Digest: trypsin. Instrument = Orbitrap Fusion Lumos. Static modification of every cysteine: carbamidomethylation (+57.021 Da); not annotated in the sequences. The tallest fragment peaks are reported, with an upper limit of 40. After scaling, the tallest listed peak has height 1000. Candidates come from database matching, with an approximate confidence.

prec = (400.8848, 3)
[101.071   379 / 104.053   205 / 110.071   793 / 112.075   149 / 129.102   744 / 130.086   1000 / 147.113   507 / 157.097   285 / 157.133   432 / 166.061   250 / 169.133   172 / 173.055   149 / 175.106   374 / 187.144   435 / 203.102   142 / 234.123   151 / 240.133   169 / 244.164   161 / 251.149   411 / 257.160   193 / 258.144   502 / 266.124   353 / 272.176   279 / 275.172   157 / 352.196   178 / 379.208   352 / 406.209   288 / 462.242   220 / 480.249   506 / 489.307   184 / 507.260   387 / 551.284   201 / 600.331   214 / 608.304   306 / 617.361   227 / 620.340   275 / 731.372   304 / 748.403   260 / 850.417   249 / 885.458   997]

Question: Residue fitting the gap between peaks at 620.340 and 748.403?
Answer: It works out to 128.063, which fits glutamine (Q) (residue mass 128.059).

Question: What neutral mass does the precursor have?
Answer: The calculation (m/z − 1.00728) × 3 returns 1199.633 Da.

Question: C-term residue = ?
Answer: Lysine (K).

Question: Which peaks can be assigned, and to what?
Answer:
y1 147.113
y2 275.172
y3 406.209
y4 507.260
y5 620.340
y6 748.403
y7 885.458
b2 203.102
y1-H2O 129.102
y1-NH3 130.086
y2-H2O 257.160
y2-NH3 258.144
y6-NH3 731.372
a2 175.106
int IH 251.149
int HQ 266.124
int TIH 352.196
int IHQ 379.208
imm. Q 101.071
imm. M 104.053
imm. H 110.071

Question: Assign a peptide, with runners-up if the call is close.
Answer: TTIHQLTMQK
ID confidence: 99%

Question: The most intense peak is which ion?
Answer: m/z 130.086, ion y1-NH3, the last residue (K), charge 1+ after loss of ammonia.